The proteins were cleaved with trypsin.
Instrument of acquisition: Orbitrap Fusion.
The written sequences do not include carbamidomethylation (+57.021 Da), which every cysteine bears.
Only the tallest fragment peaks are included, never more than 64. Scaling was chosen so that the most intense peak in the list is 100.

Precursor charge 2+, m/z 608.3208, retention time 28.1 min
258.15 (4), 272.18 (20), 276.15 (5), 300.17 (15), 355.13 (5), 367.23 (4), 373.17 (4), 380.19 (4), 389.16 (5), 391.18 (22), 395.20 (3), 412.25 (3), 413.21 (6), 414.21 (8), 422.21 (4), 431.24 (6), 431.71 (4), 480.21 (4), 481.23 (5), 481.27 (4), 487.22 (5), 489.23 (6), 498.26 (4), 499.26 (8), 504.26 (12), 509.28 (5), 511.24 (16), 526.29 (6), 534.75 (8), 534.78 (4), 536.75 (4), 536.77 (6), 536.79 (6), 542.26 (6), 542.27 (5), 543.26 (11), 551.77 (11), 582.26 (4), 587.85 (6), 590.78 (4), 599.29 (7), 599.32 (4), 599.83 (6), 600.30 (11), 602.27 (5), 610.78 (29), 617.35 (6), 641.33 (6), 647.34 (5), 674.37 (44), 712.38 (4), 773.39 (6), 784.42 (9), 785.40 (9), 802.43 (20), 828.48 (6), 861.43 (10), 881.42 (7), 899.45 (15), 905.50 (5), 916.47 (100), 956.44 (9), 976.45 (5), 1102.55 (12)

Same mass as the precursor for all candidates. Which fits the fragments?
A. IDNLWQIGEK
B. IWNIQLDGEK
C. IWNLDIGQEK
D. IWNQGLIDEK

Candidate D, IWNQGLIDEK.

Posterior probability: 99%
Identified fragments:
276.15 y(2)
391.18 y(3)
504.26 y(4)
617.35 y(5)
674.37 y(6)
802.43 y(7)
916.47 y(8)
1102.55 y(9)
551.77 y(9) 2+
300.17 b(2)
414.21 b(3)
542.27 b(4)
599.29 b(5)
712.38 b(6)
258.15 y(2)-H2O
373.17 y(3)-H2O
784.42 y(7)-H2O
785.40 y(7)-NH3
899.45 y(8)-NH3
543.26 y(9)-NH3 2+
582.26 b(5)-NH3
272.18 a(2)
599.32 parent-H2O 2+
412.25 int. QGLI
413.21 int. NQGL
599.83 parent-H2O 2+ isotope